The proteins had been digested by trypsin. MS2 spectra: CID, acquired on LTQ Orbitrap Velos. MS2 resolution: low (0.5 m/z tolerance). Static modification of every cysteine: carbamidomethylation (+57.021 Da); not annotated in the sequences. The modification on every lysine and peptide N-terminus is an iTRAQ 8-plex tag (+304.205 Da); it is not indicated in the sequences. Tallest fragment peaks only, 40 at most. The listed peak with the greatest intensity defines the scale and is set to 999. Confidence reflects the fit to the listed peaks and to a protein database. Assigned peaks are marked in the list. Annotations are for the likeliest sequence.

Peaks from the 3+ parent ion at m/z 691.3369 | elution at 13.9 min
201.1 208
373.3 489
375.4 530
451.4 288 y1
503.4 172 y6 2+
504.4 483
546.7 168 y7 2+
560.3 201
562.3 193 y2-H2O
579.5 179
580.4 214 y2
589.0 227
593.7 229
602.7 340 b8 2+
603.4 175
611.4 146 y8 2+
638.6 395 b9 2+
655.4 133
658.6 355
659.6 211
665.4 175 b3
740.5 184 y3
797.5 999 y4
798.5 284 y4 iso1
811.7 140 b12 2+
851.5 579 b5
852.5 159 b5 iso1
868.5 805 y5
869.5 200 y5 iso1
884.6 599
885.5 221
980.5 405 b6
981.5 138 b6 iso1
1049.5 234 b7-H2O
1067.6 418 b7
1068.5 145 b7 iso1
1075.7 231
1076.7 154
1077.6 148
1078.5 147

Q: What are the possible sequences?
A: TCVADESHAGCEK
Estimated confidence: 0.99

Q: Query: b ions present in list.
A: b3, b5, b6, b7, b8, b9 and b12.

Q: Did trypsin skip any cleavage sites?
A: None were missed.

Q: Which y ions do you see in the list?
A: y1, y2, y3, y4, y5, y6, y7 and y8.